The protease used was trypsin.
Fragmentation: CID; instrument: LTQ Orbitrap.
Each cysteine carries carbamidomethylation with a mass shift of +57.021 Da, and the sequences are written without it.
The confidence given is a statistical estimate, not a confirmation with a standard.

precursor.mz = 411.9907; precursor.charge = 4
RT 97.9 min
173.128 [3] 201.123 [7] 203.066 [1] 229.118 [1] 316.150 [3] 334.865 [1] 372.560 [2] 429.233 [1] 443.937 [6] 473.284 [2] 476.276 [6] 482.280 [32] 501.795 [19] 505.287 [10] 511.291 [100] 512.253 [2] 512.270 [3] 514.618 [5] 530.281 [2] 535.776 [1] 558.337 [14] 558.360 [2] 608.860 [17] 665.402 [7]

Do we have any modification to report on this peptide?
Modifications to report: none.

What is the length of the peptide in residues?
A total of 15 residues.

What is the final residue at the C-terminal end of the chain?
That is lysine (K).

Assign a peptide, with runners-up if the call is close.
1) ISDLTLGHLHGLQLK, secure, 99%

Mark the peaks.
{"a2+": 173.128, "b2+": 201.123, "SD internal": 203.066, "DL internal": 229.118, "b3+": 316.150, "y9+++": 334.865, "y10+++": 372.560, "b4+": 429.233, "y12+++": 443.937, "y8++": 473.284, "y13+++": 482.280, "y9++": 501.795, "y14+++": 511.291, "b5-H2O+": 512.270, "b5+": 530.281, "y10++": 558.337, "y5+": 558.360, "y11++": 608.860, "y12++": 665.402}

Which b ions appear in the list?
b2, b3, b4 and b5.

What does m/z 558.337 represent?
The ion at m/z 558.337 is y10++, corresponding to the last 10 residues (LGHLHGLQLK), charge 2+.

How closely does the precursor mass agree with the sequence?
Calculated m/z: 411.9912; error: -1.3 ppm.